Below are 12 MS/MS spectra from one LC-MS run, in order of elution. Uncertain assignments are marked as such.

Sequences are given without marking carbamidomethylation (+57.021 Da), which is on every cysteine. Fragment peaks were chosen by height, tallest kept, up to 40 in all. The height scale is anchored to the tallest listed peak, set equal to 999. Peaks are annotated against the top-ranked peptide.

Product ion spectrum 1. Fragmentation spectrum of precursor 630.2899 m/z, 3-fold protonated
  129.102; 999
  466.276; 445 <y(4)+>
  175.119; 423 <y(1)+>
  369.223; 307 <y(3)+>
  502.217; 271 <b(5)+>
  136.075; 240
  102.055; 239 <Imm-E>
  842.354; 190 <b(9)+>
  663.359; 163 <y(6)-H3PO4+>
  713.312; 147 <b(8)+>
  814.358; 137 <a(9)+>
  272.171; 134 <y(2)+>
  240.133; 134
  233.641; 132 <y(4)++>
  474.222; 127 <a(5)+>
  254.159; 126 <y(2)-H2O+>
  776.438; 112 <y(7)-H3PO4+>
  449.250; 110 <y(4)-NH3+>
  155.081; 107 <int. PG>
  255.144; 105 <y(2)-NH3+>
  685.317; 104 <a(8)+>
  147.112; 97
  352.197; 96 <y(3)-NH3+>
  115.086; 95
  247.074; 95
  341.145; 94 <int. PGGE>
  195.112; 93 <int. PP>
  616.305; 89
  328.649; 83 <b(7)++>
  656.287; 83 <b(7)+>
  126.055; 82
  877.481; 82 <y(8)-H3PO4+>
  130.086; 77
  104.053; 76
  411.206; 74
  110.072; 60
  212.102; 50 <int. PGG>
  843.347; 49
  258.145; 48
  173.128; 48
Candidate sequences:
1. ARGGCPGGEATLS(ph)QPPPR at M+1 (98%)

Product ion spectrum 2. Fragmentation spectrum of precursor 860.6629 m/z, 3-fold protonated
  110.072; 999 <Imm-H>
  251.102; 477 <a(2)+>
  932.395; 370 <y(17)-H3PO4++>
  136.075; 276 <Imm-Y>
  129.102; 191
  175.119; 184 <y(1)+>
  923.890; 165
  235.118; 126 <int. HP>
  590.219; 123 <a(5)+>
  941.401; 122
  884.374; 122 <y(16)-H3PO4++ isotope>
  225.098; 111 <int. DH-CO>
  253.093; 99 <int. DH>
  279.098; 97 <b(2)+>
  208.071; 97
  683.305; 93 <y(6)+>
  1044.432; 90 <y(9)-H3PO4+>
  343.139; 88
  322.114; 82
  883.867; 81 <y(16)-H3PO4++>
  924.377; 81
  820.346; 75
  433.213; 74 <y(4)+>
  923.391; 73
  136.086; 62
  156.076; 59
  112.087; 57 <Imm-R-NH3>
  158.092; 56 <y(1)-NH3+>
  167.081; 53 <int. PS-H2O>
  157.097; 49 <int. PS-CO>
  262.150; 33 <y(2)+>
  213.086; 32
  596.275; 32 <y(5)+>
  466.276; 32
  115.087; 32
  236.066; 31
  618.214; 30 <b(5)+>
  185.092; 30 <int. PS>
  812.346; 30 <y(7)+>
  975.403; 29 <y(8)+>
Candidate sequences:
1. DYSDHPSGGSYRDS(ph)YESYGNSR at M+1 (75%)
2. DYSDHPS(ph)GGSYRDSYESYGNSR at M+1 (15%)
3. DYSDHPSGGS(ph)YRDSYESYGNSR at M+1 (10%)

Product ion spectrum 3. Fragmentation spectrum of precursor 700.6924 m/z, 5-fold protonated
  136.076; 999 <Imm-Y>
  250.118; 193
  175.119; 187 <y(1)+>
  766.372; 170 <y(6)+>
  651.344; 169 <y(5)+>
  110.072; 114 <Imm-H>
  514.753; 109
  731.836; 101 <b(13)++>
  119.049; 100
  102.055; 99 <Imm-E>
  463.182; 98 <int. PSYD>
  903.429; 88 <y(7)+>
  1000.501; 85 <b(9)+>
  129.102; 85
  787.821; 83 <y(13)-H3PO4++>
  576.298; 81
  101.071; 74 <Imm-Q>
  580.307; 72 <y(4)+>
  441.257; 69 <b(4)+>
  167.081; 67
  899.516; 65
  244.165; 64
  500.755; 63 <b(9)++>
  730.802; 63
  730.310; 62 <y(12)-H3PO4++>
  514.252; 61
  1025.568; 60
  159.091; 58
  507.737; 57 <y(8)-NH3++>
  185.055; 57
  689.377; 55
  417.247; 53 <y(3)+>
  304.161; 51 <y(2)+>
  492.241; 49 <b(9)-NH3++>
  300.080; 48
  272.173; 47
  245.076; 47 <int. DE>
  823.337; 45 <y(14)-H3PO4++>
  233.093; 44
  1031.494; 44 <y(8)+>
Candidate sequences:
1. NRGLKEGMNPSYDEYADS(ph)DEDQHDAYLER at M+2 (98%)

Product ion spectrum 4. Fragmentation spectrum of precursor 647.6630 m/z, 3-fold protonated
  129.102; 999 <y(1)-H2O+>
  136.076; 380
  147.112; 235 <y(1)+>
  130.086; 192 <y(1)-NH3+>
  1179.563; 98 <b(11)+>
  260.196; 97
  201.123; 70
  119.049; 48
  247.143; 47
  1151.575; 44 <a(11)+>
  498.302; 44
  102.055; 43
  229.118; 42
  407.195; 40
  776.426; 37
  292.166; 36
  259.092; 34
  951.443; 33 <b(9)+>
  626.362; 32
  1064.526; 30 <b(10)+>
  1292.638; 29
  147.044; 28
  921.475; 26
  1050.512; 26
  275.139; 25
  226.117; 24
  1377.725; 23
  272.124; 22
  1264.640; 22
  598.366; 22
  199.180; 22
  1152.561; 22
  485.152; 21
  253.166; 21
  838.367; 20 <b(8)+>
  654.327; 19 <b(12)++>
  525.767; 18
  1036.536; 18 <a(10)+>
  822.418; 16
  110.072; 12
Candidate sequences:
1. KTSAVSS(ph)PLLDQQRNSK at M+2 (20%)
2. KTSAVS(ph)SPLLDQQRNSK at M+2 (15%)
3. KTS(ph)AVSSPLLDQQRNSK at M+2 (10%)
4. SETDGNVHPLDKKEMLK (5%)
5. something else (50%)

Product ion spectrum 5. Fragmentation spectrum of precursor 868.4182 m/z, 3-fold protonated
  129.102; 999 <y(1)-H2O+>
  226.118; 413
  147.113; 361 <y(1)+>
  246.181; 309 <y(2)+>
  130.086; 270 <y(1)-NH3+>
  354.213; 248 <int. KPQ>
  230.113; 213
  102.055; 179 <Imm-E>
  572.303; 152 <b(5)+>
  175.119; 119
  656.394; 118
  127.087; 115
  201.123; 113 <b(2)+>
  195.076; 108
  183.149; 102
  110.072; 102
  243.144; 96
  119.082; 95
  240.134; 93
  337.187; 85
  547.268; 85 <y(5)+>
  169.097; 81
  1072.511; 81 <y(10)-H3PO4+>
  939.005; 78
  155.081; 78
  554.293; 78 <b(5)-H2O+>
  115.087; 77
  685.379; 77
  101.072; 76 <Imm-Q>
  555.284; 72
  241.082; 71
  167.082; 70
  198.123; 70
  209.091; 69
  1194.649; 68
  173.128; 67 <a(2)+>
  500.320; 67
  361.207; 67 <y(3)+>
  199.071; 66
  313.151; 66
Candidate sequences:
1. LSNKELKPQKS(ph)VVS(ph)DLEADDVK at M+1 (90%)

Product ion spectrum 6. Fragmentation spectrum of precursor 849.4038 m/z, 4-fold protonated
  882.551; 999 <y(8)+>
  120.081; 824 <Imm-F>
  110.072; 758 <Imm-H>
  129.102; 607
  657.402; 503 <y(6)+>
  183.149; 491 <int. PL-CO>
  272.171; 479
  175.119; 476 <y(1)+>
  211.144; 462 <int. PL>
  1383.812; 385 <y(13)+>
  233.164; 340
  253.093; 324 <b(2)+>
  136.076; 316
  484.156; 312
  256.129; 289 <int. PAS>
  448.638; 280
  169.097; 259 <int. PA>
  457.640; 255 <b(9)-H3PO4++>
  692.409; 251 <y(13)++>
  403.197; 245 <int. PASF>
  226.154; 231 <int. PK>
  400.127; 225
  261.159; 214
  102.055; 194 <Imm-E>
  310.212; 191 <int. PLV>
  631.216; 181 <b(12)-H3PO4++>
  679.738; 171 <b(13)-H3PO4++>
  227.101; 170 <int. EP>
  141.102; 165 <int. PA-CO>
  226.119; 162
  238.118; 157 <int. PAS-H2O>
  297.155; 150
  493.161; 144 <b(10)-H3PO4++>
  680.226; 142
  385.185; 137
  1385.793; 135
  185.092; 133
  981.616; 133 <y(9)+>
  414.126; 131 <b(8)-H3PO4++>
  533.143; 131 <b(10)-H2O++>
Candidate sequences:
1. HDS(ph)SGS(ph)GHSAFEPLVANGVPASFVPKPGSLKR at M+2 (25%)
2. HDS(ph)S(ph)GSGHSAFEPLVANGVPASFVPKPGSLKR at M+2 (25%)
3. HDSS(ph)GS(ph)GHSAFEPLVANGVPASFVPKPGSLKR at M+2 (20%)
4. HDS(ph)SGSGHS(ph)AFEPLVANGVPASFVPKPGSLKR at M+2 (5%)
5. something else (25%)

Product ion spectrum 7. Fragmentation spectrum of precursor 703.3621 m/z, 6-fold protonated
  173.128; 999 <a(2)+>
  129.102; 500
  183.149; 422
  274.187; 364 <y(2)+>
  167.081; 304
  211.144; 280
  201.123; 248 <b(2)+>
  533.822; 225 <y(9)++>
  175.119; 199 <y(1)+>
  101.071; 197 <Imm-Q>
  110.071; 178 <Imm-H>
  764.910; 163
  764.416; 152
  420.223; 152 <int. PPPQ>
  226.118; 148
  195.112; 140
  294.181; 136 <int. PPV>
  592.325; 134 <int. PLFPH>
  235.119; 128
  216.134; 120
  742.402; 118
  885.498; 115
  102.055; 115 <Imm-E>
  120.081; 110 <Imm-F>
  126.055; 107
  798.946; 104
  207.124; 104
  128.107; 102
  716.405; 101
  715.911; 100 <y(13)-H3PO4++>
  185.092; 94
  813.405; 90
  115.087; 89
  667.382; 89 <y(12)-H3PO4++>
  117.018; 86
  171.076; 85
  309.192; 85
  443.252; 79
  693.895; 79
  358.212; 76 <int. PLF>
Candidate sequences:
1. TVPLFPHPPVPSLSTSES(ph)KPPPQPSPPTS(ph)PVRTPLEVR at M+2 (15%)
2. TVPLFPHPPVPSLSTSESKPPPQPS(ph)PPTS(ph)PVRTPLEVR at M+2 (10%)
3. TVPLFPHPPVPS(ph)LSTSESKPPPQPSPPTS(ph)PVRTPLEVR at M+2 (10%)
4. TVPLFPHPPVPSLS(ph)TSESKPPPQPSPPTS(ph)PVRTPLEVR at M+2 (5%)
5. something else (60%)

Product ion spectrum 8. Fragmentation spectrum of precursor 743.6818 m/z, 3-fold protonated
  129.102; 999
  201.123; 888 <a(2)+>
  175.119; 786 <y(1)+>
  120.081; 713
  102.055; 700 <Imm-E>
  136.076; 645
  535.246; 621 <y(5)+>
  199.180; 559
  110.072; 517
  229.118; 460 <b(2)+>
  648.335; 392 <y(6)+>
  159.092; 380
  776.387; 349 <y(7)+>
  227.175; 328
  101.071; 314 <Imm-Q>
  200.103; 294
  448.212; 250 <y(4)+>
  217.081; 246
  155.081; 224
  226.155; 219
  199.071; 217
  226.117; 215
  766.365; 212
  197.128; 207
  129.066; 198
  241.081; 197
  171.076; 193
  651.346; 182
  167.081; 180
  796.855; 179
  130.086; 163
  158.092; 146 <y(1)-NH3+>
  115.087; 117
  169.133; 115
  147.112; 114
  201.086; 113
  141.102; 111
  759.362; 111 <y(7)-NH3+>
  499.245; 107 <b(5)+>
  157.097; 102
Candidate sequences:
1. DLAQAVLSDSES(ph)GVQLSGSER at M+1 (60%)
2. DLAQAVLSDS(ph)ESGVQLSGSER at M+1 (15%)
3. DLAQAVLS(ph)DSESGVQLSGSER at M+1 (10%)

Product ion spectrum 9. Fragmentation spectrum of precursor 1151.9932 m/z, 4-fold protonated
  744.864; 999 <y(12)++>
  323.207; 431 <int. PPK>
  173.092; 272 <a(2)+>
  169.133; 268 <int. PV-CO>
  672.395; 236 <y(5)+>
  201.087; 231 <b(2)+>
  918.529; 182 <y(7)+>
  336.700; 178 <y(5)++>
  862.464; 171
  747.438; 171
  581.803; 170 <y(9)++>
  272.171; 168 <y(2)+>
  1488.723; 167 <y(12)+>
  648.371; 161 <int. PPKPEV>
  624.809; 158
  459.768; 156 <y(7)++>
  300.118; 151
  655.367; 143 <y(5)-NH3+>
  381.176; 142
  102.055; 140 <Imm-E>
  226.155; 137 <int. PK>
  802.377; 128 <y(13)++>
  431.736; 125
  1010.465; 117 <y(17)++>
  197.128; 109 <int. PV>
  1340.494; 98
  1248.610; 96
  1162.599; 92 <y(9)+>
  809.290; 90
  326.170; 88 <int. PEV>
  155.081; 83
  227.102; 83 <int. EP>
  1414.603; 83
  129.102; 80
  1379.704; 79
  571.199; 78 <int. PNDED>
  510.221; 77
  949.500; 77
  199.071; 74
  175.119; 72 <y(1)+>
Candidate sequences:
1. AEPPKPEVVDS(ph)TESIPVSDEDS(ph)DAMVDDPNDEDFVPFRPR at M+2 (10%)
2. AEPPKPEVVDS(ph)TESIPVS(ph)DEDSDAMVDDPNDEDFVPFRPR at M+2 (10%)
3. AEPPKPEVVDS(ph)TES(ph)IPVSDEDSDAMVDDPNDEDFVPFRPR at M+2 (5%)
4. AEPPKPEVVDSTES(ph)IPVSDEDS(ph)DAMVDDPNDEDFVPFRPR at M+2 (5%)
5. something else (70%)

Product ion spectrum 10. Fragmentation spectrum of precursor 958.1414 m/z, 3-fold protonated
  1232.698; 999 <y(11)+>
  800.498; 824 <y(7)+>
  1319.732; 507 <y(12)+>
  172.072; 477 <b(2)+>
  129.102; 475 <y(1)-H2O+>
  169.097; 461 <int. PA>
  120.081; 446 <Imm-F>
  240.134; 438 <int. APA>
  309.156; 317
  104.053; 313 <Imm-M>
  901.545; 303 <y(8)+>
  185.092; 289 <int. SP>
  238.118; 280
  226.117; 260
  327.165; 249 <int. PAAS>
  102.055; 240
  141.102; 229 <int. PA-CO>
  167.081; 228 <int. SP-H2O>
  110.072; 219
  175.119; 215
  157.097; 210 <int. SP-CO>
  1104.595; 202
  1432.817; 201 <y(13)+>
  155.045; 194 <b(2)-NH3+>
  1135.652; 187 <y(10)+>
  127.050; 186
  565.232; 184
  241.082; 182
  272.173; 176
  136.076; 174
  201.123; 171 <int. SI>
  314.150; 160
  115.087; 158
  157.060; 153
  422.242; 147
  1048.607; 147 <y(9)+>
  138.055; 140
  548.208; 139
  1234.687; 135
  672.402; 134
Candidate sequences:
1. GNSSS(ph)PAPAASITSMLSPSFTPTSVIRK at M+1 (50%)
2. GNSS(ph)SPAPAASITSMLSPSFTPTSVIRK at M+1 (10%)
3. GNSSSPAPAASITS(ph)MLSPSFTPTSVIRK at M+1 (10%)
4. GNSSSPAPAAS(ph)ITSMLSPSFTPTSVIRK at M+1 (5%)
5. something else (25%)

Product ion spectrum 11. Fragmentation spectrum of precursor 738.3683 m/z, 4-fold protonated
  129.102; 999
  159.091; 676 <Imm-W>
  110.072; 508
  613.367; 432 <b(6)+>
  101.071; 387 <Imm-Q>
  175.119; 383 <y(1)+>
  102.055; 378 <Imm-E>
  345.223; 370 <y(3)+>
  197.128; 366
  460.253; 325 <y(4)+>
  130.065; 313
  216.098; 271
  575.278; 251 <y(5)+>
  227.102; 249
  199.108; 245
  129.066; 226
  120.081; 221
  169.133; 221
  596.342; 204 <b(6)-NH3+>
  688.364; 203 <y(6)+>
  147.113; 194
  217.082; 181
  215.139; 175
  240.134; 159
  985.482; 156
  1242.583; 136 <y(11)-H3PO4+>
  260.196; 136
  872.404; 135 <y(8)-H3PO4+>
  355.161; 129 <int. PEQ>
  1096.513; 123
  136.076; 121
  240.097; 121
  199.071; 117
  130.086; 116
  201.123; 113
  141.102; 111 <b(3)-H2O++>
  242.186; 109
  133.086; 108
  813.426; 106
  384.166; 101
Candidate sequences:
1. KGISLNPEQWSQLKEQIS(ph)DIDDAVR at M+1 (90%)

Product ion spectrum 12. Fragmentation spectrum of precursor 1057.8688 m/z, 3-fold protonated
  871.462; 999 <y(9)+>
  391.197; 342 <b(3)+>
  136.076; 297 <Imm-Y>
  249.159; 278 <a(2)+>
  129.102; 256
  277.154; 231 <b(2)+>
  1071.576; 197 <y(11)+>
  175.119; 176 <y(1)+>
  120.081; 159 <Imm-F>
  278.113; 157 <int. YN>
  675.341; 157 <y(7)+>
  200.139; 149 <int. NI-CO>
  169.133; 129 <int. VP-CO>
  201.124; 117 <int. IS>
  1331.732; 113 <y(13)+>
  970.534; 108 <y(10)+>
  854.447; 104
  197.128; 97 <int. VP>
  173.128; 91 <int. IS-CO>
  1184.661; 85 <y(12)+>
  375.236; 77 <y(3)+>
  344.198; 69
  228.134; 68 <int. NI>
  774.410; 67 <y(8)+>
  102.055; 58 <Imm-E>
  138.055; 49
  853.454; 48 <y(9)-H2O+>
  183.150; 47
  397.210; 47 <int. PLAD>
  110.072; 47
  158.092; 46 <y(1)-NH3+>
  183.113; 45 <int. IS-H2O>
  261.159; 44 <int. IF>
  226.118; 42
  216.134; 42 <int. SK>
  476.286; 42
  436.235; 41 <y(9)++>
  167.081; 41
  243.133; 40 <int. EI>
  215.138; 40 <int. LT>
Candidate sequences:
1. IYNISGNGS(ph)PLADSKEIFLTVPVGGGESLR at M+1 (55%)
2. IYNISGNGSPLADS(ph)KEIFLTVPVGGGESLR at M+1 (20%)
3. IYNIS(ph)GNGSPLADSKEIFLTVPVGGGESLR at M+1 (15%)

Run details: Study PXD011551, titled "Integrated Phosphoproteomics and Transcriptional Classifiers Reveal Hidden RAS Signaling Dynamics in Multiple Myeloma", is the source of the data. Derived from Homo sapiens. Sample details: health: multiple myeloma; strain: MM.1S; extract: phosphopeptide enrichment (Fe3+-IMAC). The protease here was trypsin. Note that the data were acquired on Q Exactive Plus with HCD fragmentation.